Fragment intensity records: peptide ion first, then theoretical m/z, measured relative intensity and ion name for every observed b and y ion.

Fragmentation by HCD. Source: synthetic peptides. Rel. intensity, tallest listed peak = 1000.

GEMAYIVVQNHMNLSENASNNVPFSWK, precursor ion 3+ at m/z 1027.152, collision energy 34
147.113  131 (y1) / 187.071  219 (b2)
318.112  300 (b3) / 333.192  122 (y2)
389.149  160 (b4) / 420.224  267 (y3)
552.212  120 (b5) / 664.345  1000 (y5)
665.296  72 (b6) / 763.414  70 (y6)
1078.532  109 (y9) / 1263.612  80 (y11)
1264.621  100 (y22++)

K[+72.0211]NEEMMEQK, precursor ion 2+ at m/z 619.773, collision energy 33
147.113  1000 (y1) / 275.171  433 (y2)
315.166  750 (b2) / 404.214  381 (y3)
444.209  337 (b3) / 535.254  516 (y4)
573.251  160 (b4) / 666.295  541 (y5)
795.338  609 (y6) / 924.380  847 (y7)
1038.423  816 (y8)

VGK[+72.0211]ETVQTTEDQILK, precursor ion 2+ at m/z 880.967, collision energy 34
147.113  216 (y1) / 157.097  56 (b2)
260.197  229 (y2) / 357.213  1000 (b3)
373.281  95 (y3) / 486.256  181 (b4)
501.340  244 (y4) / 587.304  94 (b5)
616.366  163 (y5) / 686.372  45 (b6)
745.409  154 (y6) / 814.430  35 (b7)
846.457  262 (y7) / 947.504  597 (y8)
1075.563  596 (y9) / 1174.631  405 (y10)
1275.679  610 (y11) / 1388.654  29 (b12)
1404.722  377 (y12)

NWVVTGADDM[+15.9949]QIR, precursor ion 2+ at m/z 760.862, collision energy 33
175.119  258 (y1) / 288.203  26 (y2)
301.130  1000 (b2) / 400.198  875 (b3)
416.262  26 (y3) / 499.266  28 (b4)
511.732  18 (y9++) / 563.297  137 (y4)
678.324  103 (y5) / 703.840  12 (y12++)
793.351  96 (y6) / 864.388  70 (y7)
921.409  348 (y8) / 1022.457  615 (y9)
1121.526  645 (y10) / 1220.594  303 (y11)

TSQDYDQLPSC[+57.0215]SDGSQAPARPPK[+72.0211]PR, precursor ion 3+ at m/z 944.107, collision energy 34
175.119  79 (y1) / 189.087  44 (b2)
272.172  73 (y2) / 432.173  115 (b4)
495.796  47 (y8++) / 595.236  47 (b5)
666.393  250 (y5) / 667.370  1000 (y12++)
710.263  44 (b6) / 724.884  82 (y13++)
768.400  72 (y14++) / 951.405  81 (b8)
990.584  48 (y8)

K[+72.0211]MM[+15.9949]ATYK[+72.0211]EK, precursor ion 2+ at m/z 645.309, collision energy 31
147.113  281 (y1) / 276.155  252 (y2)
332.164  787 (b2) / 476.271  264 (y3)
479.199  424 (b3) / 479.731  34 (y7++)
545.251  54 (y8++) / 550.236  91 (b4)
572.257  8 (b8++) / 639.335  370 (y4)
651.284  37 (b5) / 740.383  562 (y5)
811.420  1000 (y6) / 814.347  30 (b6)
958.455  792 (y7) / 1089.495  347 (y8)

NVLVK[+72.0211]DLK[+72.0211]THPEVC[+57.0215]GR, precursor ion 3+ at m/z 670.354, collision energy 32
175.119  1000 (y1) / 214.119  966 (b2)
232.140  12 (y2) / 327.203  464 (b3)
426.271  46 (b4) / 889.461  31 (b14++)
917.972  56 (b15++) / 948.006  16 (y15++)

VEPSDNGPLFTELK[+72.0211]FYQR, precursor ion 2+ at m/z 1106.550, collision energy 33
175.119  195 (y1) / 229.118  107 (b2)
303.178  128 (y2) / 466.241  237 (y3)
613.309  452 (y4) / 699.294  27 (b7)
800.399  35 (b14++) / 813.425  303 (y5)
926.509  332 (y6) / 992.494  168 (y16++)
1055.552  346 (y7) / 1156.600  1000 (y8)
1303.668  610 (y9) / 1416.752  93 (y10)
1513.805  504 (y11) / 1570.826  338 (y12)
1684.869  129 (y13) / 1799.896  58 (y14)
1886.928  49 (y15) / 1983.981  40 (y16)

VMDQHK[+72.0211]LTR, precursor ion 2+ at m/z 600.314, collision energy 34
175.119  185 (y1) / 231.116  188 (b2)
276.167  228 (y2) / 346.143  85 (b3)
363.716  234 (y5++) / 389.251  252 (y3)
427.746  80 (y6++) / 474.202  32 (b4)
485.259  380 (y7++) / 550.779  646 (y8++)
589.367  539 (y4) / 611.261  73 (b5)
726.426  636 (y5) / 811.377  78 (b6)
854.484  320 (y6) / 924.461  45 (b7)
969.511  1000 (y7) / 1025.508  13 (b8)
1100.552  222 (y8)

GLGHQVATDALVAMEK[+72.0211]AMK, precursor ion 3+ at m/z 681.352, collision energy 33
147.113  171 (y1) / 171.113  54 (b2)
228.134  49 (b3) / 278.153  108 (y2)
332.182  21 (b7++) / 349.190  157 (y3)
365.193  22 (b4) / 382.706  22 (b8++)
405.198  35 (y6++) / 440.220  191 (b9++)
440.717  79 (y7++) / 475.738  174 (b10++)
490.251  44 (y8++) / 493.252  100 (b5)
532.280  32 (b11++) / 549.307  207 (y4)
581.814  19 (b12++) / 592.320  130 (b6)
663.357  153 (b7) / 678.349  219 (y5)
764.405  50 (b8) / 809.390  481 (y6)
879.432  199 (b9) / 880.427  1000 (y7)
950.469  737 (b10) / 979.495  418 (y8)
1063.553  414 (b11) / 1092.579  60 (y9)
1162.621  54 (b12) / 1163.616  28 (y10)